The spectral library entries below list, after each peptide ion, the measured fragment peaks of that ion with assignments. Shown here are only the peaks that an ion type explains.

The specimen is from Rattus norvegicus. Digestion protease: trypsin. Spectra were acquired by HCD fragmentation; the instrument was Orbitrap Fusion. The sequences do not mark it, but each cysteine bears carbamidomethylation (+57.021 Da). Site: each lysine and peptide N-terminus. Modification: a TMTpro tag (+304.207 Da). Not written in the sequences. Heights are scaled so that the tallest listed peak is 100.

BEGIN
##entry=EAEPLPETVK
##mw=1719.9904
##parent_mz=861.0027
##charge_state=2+
1. 305.215;40 <whole tag>
2. 310.139;15 <internal-PET-H2O>
3. 328.150;11 <internal-PET>
4. 434.257;71 <b1>
5. 451.320;74 <y1>
6. 477.298;9 <a2>
7. 505.294;46 <b2>
8. 550.388;11 <y2>
9. 606.341;22 <a3>
10. 634.336;100 <b3>
11. 651.436;15 <y3>
12. 731.389;17 <b4>
13. 844.473;37 <b5>
14. 877.532;68 <y5>
15. 1087.667;26 <y7>
16. 1088.670;27 <y7 isotope>
END
Probability correct: 99%

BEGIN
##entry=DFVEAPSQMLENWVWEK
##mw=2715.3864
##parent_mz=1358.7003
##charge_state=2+
1. 159.092;13 <imm W>
2. 305.215;44 <whole tag>
3. 313.150;16 <internal-PSQ>
4. 420.241;73 <b1>
5. 451.320;100 <y1>
6. 539.315;22 <a2>
7. 562.351;13 <y2-H2O>
8. 567.310;81 <b2>
9. 580.362;40 <y2>
10. 638.381;16 <a3>
11. 666.378;50 <b3>
12. 766.441;52 <y3>
13. 795.420;98 <b4>
14. 865.510;9 <y4>
15. 866.457;80 <b5>
END
Probability correct: 99%

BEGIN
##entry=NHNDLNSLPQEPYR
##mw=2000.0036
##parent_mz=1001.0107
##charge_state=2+
1. 175.119;29 <y1>
2. 305.214;68 <whole tag>
3. 418.208;37 <y3-NH3>
4. 419.258;74 <b1>
5. 435.235;100 <y3>
6. 528.323;21 <a2>
7. 556.315;25 <b2>
8. 670.358;24 <b3>
9. 772.361;20 <y6-NH3>
10. 785.386;46 <b4>
11. 789.389;73 <y6>
12. 989.502;19 <y8>
13. 1012.510;16 <b6>
14. 1099.542;16 <b7>
15. 1216.631;62 <y10>
16. 1217.634;81 <y10 isotope>
END
Probability correct: 99%

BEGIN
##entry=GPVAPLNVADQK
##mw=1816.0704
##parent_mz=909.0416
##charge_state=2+
1. 268.165;3 <internal-PVA>
2. 305.214;26 <whole tag>
3. 325.187;11 <internal-PLN>
4. 334.241;5 <a1>
5. 362.236;56 <b1>
6. 396.224;2 <internal-APLN>
7. 424.256;7 <internal-PLNV>
8. 451.320;31 <y1>
9. 459.289;4 <b2>
10. 495.292;6 <internal-PLNVA>
11. 530.362;39 <a3>
12. 558.357;77 <b3>
13. 561.368;5 <y2-H2O>
14. 562.352;15 <y2-NH3>
15. 579.378;48 <y2>
16. 601.399;18 <a4>
17. 610.320;7 <internal-PLNVAD>
18. 629.394;100 <b4>
19. 677.379;2 <y3-NH3>
20. 694.405;24 <y3>
21. 726.446;4 <b5>
22. 765.442;27 <y4>
23. 811.537;3 <a6>
24. 839.531;10 <b6>
25. 864.511;11 <y5>
26. 900.530;4 <prec-NH3^2+>
27. 953.573;15 <b7>
28. 978.554;11 <y6>
29. 1024.647;3 <a8>
30. 1052.642;11 <b8>
31. 1091.637;3 <y7>
32. 1123.680;7 <b9>
33. 1170.680;2 <y8-H2O>
34. 1171.664;3 <y8-NH3>
35. 1188.691;42 <y8>
36. 1238.707;12 <b10>
37. 1259.727;12 <y9>
38. 1366.764;3 <b11>
39. 1455.849;6 <y11>
END
Probability correct: 99%